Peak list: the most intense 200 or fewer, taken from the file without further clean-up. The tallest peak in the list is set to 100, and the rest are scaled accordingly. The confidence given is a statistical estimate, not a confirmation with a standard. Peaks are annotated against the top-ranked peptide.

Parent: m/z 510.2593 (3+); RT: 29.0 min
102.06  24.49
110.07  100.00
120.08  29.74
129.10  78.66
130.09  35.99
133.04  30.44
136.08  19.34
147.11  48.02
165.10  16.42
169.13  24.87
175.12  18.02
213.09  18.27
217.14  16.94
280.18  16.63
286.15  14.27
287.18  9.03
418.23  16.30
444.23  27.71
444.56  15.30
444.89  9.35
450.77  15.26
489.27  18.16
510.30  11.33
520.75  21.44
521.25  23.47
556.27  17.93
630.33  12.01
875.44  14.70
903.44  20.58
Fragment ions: y1+ = 147.11, y4+ = 418.23, y5+ = 489.27, b6+ = 630.33, b8+ = 903.44, b9++ = 520.75, b10++ = 556.27, y1-H2O+ = 129.10, y1-NH3+ = 130.09, a8+ = 875.44, imm H = 110.07, imm C(cam) = 133.04, b9++ M+1 = 521.25
Sequences that fit:
- RLDSSAC(+57.02)LHAVGDK - probable
Calculated mass: 1527.7464 Da; Precursor mass error: +6.3 ppm; Bond coverage: 5 of 13; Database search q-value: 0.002; Protein's organism: Equus caballus; Measured neutral mass: 1527.756 Da; Stretches of unproven order: R1-A6, C7-L8, V11-D13

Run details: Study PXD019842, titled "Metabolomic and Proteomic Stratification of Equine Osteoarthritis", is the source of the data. This sample is of Equus caballus origin. The sample: material: synovial fluid; extract: ProteoMiner depleted. Digest: trypsin. These spectra were measured on Q Exactive.